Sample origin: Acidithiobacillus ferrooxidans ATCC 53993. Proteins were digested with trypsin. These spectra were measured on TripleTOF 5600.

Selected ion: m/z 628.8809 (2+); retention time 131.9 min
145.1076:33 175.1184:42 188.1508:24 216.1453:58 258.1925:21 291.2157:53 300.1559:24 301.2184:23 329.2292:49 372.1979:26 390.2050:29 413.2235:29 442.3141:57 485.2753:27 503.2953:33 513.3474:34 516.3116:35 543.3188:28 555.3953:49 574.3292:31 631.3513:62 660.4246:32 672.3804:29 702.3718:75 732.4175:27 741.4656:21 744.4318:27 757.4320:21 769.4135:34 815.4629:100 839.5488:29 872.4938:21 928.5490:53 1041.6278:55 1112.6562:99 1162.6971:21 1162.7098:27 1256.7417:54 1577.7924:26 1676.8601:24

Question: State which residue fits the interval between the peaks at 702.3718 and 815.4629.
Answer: Observed 113.0911, residue mass 113.0841, matched to leucine or isoleucine (L/I).

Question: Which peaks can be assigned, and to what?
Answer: 815.4629 -> y7, 702.3718 -> y6, 216.1453 -> b1, 442.3141 -> b3, 1041.6278 -> y9, 928.5490 -> y8, 329.2292 -> b2, 555.3953 -> b4, 175.1184 -> y1, 516.3116 -> y4, 145.1076 -> whole tag, 188.1508 -> a1, 300.1559 -> int(LGE), 741.4656 -> b6

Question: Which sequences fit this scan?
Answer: (itraq4)-ALLLGELIDR
Est. probability: 99%

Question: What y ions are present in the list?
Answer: y1, y4, y6, y7, y8 and y9.

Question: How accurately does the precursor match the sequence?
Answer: Referenced to the computed m/z of 628.8884, the error is -11.9 ppm.

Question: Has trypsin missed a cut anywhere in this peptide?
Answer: The peptide contains none.

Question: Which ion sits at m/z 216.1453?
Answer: At m/z 216.1453: b1, corresponding to the first residue (A), charge 1+.